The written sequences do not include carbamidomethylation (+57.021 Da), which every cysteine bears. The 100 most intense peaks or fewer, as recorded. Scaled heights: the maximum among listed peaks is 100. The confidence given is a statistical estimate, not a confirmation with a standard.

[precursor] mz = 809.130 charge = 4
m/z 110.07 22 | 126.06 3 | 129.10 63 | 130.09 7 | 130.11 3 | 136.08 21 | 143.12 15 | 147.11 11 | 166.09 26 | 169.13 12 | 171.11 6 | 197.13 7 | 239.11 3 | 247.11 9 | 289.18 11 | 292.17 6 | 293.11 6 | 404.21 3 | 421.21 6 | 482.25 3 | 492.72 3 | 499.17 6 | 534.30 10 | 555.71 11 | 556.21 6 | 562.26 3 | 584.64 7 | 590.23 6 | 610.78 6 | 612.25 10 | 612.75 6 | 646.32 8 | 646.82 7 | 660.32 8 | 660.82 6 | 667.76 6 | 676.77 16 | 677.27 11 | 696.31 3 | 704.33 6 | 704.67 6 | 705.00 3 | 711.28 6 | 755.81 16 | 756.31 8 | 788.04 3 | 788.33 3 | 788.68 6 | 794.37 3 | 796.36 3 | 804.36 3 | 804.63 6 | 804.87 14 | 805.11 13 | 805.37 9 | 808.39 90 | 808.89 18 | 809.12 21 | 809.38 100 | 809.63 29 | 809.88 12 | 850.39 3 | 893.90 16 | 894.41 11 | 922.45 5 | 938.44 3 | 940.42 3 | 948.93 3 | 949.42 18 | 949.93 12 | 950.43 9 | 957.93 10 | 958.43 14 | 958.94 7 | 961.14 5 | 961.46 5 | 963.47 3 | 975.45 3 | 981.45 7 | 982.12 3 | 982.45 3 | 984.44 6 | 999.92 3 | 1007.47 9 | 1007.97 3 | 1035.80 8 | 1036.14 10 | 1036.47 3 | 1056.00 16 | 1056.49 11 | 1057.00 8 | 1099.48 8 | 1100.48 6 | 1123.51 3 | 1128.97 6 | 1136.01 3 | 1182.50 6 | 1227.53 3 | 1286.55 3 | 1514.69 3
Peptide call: KYEIKEGDCPVQSGKTWQDCEYKDAAK (0.99)
Monoisotopic mass: 3232.4805 Da
Explained intensity: 44%
Bond coverage: 18 of 26
Protein match: Kininogen-1 (KNG1, P01042)
Location: 75-101
Precursor neutral mass: 3232.491 Da
What each peak is: 129.10 [y1-H2O], 136.08 [imm Y], 809.12 [precursor++++], 949.42 [y16-NH3++], 1056.00 [y18++], 893.90 [y15++], 804.87 [precursor-NH3++++], 958.43 [y16++ M+1], 169.13 [PV-CO internal], 949.93 [y16-NH3++ M+1], 147.11 [y1], 289.18 [y3], 1056.49 [y18++ M+1], 894.41 [y15++ M+1], 534.30 [b4], 957.93 [y16++], 1036.14 [y26+++ M+1], 950.43 [y16-NH3++ M+2], 1007.47 [y17++], 1099.48 [y9], 660.32 [b11++], 1057.00 [y18++ M+2], 1035.80 [y26+++], 981.45 [y25+++], 130.09 [y1-NH3], 197.13 [PV internal], 704.33 [y18+++], 984.44 [y8], 1100.48 [y9 M+1], 421.21 [b3], 293.11 [YE internal], 292.17 [b2], 804.63 [precursor-H2O++++], 610.78 [b10++], 660.82 [b11++ M+1], 562.26 [b9++], 938.44 [y24+++], 1286.55 [y22++], 1123.51 [b9], 963.47 [b8], 1007.97 [y17++ M+1], 796.36 [b14++], 948.93 [y16-H2O++], 482.25 [b8++], 850.39 [y14++], 492.72 [y8++], 404.21 [y4], 1136.01 [y19++], 1036.47 [y26+++ M+2], 130.11 [y1-H2O M+1], 1227.53 [y10]

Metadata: Sample from Homo sapiens. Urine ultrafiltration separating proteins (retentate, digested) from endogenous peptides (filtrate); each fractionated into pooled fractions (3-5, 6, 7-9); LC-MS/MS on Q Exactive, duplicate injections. Experimental condition: material: urine; clinical group: healthy; extract: protein fraction (ultrafiltration retentate, digested); fraction: fraction 7-9; method: LC-MS/MS, Q Exactive. Spectra were acquired by HCD fragmentation.